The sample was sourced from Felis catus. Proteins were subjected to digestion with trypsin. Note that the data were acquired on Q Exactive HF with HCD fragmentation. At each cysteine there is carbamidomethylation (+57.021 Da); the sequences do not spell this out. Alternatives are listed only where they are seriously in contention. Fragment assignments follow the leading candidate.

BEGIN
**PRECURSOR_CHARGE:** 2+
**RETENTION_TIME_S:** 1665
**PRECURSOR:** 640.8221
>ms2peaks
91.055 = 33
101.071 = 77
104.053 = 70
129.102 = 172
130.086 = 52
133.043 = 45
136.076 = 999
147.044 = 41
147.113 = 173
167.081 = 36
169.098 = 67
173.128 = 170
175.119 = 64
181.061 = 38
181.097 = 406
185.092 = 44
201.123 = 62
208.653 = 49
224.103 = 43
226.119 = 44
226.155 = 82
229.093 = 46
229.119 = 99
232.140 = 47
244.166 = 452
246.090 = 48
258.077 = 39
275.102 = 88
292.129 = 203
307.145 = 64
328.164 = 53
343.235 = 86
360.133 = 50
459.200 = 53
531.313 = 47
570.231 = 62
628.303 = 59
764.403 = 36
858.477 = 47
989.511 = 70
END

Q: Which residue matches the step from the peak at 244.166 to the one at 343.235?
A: Difference 99.069, in line with valine (V) (residue mass 99.068).

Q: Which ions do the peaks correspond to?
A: 147.113 (y1); 244.166 (y2); 343.235 (y3); 531.313 (y5); 858.477 (y8); 989.511 (y9); 292.129 (b2); 129.102 (y1-H2O); 130.086 (y1-NH3); 226.155 (y2-H2O); 275.102 (b2-NH3); 173.128 (int. TV-CO); 201.123 (int. TV); 229.093 (int. NN); 246.090 (int. MN); 328.164 (int. NNV); 360.133 (int. MNN); 459.200 (int. MNNV); 101.071 (imm(Q)); 104.053 (imm(M)); 136.076 (imm(Y))

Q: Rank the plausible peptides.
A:
* YQMNNVSTVPK - 99%